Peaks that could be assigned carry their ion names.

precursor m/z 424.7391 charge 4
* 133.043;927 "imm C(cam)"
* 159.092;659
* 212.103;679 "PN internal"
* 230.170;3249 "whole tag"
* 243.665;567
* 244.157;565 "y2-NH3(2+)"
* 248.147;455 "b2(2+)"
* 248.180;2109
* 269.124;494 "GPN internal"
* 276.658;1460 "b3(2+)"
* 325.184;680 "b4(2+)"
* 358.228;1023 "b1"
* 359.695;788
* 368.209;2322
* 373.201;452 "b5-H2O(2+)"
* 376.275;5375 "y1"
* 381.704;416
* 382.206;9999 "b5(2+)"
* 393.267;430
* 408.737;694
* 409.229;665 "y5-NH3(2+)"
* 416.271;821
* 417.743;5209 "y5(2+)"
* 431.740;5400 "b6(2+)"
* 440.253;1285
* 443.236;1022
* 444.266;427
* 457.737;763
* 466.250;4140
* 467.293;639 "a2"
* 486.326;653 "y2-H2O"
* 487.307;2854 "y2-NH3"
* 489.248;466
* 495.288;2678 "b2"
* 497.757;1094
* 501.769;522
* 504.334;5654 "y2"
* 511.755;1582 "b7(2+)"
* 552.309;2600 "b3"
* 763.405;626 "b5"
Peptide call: [TMT6plex]-QHGPNVC[Carbamidomethyl]AVQK[TMT6plex]
Confidence in the match: near certain
Modified residues: a TMT 6/10/11-plex tag on the N-terminus, carbamidomethylation on C7 and a TMT 6/10/11-plex tag on K11
Molecular formula: C67[13C]8H124N20[15N]2O20S
Theoretical neutral mass: 1694.9292 Da
Explained intensity: 74%
Bond coverage: 9 of 10
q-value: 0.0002
Residues the ladder does not order: A8-V9

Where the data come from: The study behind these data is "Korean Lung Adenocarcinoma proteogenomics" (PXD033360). Sampled organism(s): Homo sapiens. Sample conditions: material: lung tissue; clinical group: never-smoker lung adenocarcinoma without EGFR or ALK alteration; extract: tryptic peptides, high-pH reversed-phase fraction, global proteome; fraction: 19. The proteins underwent trypsin digestion. Instrument: Q Exactive, HCD.